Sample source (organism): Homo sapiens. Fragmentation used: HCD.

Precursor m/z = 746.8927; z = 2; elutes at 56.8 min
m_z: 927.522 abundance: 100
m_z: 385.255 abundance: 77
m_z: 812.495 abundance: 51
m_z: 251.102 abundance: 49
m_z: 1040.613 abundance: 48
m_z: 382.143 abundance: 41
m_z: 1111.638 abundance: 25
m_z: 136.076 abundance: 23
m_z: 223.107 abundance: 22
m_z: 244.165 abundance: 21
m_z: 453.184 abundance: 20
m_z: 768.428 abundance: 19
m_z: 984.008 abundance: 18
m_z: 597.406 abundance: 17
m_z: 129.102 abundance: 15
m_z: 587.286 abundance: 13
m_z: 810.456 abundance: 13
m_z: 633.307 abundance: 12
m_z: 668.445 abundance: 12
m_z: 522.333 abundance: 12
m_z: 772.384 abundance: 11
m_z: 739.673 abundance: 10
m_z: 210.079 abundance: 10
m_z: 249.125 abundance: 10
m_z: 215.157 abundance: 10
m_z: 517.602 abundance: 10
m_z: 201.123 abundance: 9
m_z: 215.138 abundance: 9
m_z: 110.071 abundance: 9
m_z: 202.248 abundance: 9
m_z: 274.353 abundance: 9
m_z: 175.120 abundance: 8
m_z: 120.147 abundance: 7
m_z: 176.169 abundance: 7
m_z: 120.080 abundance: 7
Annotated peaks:
927.522,y9
385.255,y3
812.495,y8
251.102,b2
1040.613,y10
382.143,b3
1111.638,y11
136.076,immonium Y
223.107,a2
453.184,b4
597.406,y5
668.445,y6
175.120,y1
Call: SYMAIDGSALVPLR [99%]
PTMs: none | Calculated monoisotopic mass: 1491.7755 Da | Precursor mass error: -3.1 ppm | Explained intensity: 66% | Bond coverage: 9 of 13 | Precursor neutral mass: 1491.771 Da